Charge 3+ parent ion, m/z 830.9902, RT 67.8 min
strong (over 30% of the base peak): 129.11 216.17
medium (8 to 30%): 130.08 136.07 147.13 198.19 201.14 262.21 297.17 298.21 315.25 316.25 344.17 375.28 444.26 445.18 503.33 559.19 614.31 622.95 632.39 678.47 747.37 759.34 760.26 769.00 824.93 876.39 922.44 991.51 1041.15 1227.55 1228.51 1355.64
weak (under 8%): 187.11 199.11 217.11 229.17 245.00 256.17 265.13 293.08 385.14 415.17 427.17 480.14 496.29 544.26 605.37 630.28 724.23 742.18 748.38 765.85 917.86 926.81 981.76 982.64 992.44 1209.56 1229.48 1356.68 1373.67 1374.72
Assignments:
  147.13 y1
  262.21 y2
  375.28 y3
  503.33 y4
  632.39 y5
  747.37 y6
  876.39 y7
  991.51 y8
  496.29 y8(2+)
  216.17 b2
  315.25 b3
  444.26 b4
  559.19 b5
  630.28 b6
  759.34 b7
  922.44 b8
  129.11 y1-18
  614.31 y5-18
  917.86 y15-98(2+)
  198.19 b2-18
  297.17 b3-18
  427.17 b4-17
  136.07 immonium Y
  748.38 y6+i
  760.26 b7+i
  992.44 y8+i
Leading candidate: SKVEDAEYES[Phospho]S[Phospho]DDEDEKLDK
Confidence in the match: 85%
Other candidates: SKVEDAEY[Phospho]ES[Phospho]SDDEDEKLDK 5%; SKVEDAEY[Phospho]ESS[Phospho]DDEDEKLDK 5%
Chemical formula: C95H149N23O51P2
Error: +9.6 ppm
Explained intensity: 57%
Backbone bonds with an ion: 15 of 19
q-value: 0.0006
Source protein: rRNA biogenesis protein RRP5 (RRP5, Q05022)
Position in protein: 178-197
Species: Saccharomyces cerevisiae
Observed mass: 2489.949 Da

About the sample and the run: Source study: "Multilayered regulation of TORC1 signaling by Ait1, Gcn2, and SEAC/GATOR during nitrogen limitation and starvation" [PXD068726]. The sample material stems from Saccharomyces cerevisiae. Proteins were digested with trypsin. Recorded on Orbitrap Fusion Lumos. The fragment scans are low resolution (about ±0.5 m/z).